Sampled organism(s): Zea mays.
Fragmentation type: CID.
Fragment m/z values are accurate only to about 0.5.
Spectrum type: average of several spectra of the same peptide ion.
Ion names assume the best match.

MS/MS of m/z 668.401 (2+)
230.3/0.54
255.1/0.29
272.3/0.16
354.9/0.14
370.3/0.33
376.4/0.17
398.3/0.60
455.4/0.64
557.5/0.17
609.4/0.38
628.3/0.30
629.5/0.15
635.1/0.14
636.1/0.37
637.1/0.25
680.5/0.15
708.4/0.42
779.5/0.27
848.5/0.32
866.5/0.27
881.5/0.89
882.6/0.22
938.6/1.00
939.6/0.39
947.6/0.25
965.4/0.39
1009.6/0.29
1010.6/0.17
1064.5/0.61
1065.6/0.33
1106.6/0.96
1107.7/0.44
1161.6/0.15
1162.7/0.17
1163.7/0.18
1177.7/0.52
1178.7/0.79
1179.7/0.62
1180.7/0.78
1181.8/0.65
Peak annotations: y2 272.3 | y5 557.5 | y6 628.3 | y9 881.5 | y10 938.6 | y11 1009.6 | b2 398.3 | b3 455.4 | b5 609.4 | b6 708.4 | b7 779.5 | b8 866.5 | b9 965.4 | b10 1064.5 | b11 1161.6 | y2-NH3 255.1 | b8-H2O 848.5 | b9-H2O 947.6 | a2 370.3 | y6 iso1 629.5 | y9 iso1 882.6 | y10 iso1 939.6 | y11 iso1 1010.6 | b10 iso1 1065.6
First choice: [TMT6plex]-PAGPGVASVVPR 99%
Mods: a TMT 6/10/11-plex tag on the N-terminus